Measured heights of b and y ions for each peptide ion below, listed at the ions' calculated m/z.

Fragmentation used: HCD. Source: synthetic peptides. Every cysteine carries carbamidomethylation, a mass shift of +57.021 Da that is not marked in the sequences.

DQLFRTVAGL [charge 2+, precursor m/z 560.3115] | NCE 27
189.123 310 y2
244.093 370 b2
260.160 90 y3
357.177 110 b3
381.201 40 b6(2+)
430.735 130 b7(2+)
466.253 330 b8(2+)
504.245 30 b4
616.378 80 y6
660.346 40 b5
761.394 100 b6
763.446 320 y7
860.462 270 b7
876.530 410 y8
931.500 999 b8

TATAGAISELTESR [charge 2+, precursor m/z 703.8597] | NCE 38
173.092 669 b2
175.119 200 y1
262.151 430 y2
274.140 170 b3
391.194 90 y3
402.198 50 b5
411.204 20 y7(2+)
473.235 50 b6
492.241 170 y4
605.325 320 y5
673.352 30 b8
734.368 170 y6
821.400 999 y7
934.484 559 y8
1005.521 260 y9
1062.543 819 y10
1133.580 350 y11
1234.627 180 y12

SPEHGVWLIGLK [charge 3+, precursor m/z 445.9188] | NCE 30
147.113 420 y1
185.092 50 b2
215.655 70 y4(2+)
226.100 30 b4(2+)
254.611 40 b5(2+)
260.197 190 y2
304.145 20 b6(2+)
317.218 809 y3
365.237 60 y6(2+)
397.185 130 b7(2+)
430.302 999 y4
451.194 60 b4
453.727 60 b8(2+)
508.215 200 b5
511.811 270 y9(2+)
543.386 629 y5
576.332 40 y10(2+)
607.283 500 b6
624.859 220 y11(2+)
729.466 430 y6
793.363 330 b7
828.534 40 y7
885.556 140 y8
906.447 130 b8
1022.615 40 y9
1076.552 20 b10

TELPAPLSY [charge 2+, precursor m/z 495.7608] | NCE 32
182.081 999 y1
231.098 380 b2
269.113 430 y2
344.182 110 b3
382.197 20 y3
441.234 70 b4
479.250 150 y4
512.271 210 b5
550.287 40 y5
609.324 140 b6
647.340 30 y6
722.408 50 b7

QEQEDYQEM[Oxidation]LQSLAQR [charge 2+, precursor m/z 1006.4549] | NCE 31
175.119 280 y1
258.108 549 b2
303.178 420 y2
374.215 969 y3
386.167 220 b3
487.299 320 y4
515.210 50 b4
574.331 999 y5
630.237 80 b5
702.389 719 y6
793.300 80 b6
815.473 460 y7
962.509 360 y8
1091.551 579 y9
1219.610 400 y10
1382.673 180 y11
1497.700 90 y12

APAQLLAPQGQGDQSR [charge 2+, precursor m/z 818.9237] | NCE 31
169.097 60 b2
240.134 40 b3
262.151 10 y2
368.193 150 b4
390.210 100 y3
481.277 140 b5
486.728 40 y9(2+)
522.247 10 y10(2+)
562.258 30 y5
594.361 170 b6
665.398 100 b7
747.338 60 y7
875.397 30 y8
972.449 999 y9
1043.486 470 y10
1156.571 310 y11
1269.655 120 y12
1397.713 20 y13
1468.750 30 y14